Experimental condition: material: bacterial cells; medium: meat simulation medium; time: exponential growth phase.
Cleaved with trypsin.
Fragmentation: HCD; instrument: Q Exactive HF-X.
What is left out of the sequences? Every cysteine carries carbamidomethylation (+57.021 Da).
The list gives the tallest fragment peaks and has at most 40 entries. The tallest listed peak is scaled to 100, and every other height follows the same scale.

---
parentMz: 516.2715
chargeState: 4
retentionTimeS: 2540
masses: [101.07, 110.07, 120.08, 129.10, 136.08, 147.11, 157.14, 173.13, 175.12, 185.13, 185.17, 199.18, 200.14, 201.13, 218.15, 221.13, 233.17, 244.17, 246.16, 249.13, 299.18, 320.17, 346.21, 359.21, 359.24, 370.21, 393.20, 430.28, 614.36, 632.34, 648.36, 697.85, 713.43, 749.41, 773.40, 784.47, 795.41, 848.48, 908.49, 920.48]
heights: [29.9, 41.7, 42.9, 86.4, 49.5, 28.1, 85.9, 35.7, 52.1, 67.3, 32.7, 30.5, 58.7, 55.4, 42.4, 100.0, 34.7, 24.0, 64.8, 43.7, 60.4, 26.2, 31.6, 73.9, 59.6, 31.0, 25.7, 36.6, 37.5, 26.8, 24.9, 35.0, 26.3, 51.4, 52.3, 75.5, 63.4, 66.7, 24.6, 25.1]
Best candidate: NLKPSQAYDHLYDSAIAR
How sure: very high
Chemical formula: C91H140N26O29; Calculated monoisotopic mass: 2061.0280 Da; Mass error: +14.0 ppm; Matched intensity: 31%; Bonds covered: 9 of 17; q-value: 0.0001; Protein: DNA topoisomerase (RAK27_06545, A0AAW9JPC2); Taxon: Carnobacterium maltaromaticum; Measured neutral mass: 2061.057 Da
Annotated peaks: 101.07 immonium Q, 110.07 immonium H, 136.08 immonium Y, 175.12 y1, 200.14 a2, 246.16 y2, 359.24 y3, 370.21 b7^2, 430.28 y4, 632.34 y6, 697.85 y12^2, 795.41 y7, 908.49 y8
Looks chimeric with: TFAVGEPIAK, 2+, precursor 516.80. Ions: 147.11 y1, 218.15 y2, 249.13 b2, 320.17 b3, 614.36 y6, 713.43 y7, 784.47 y8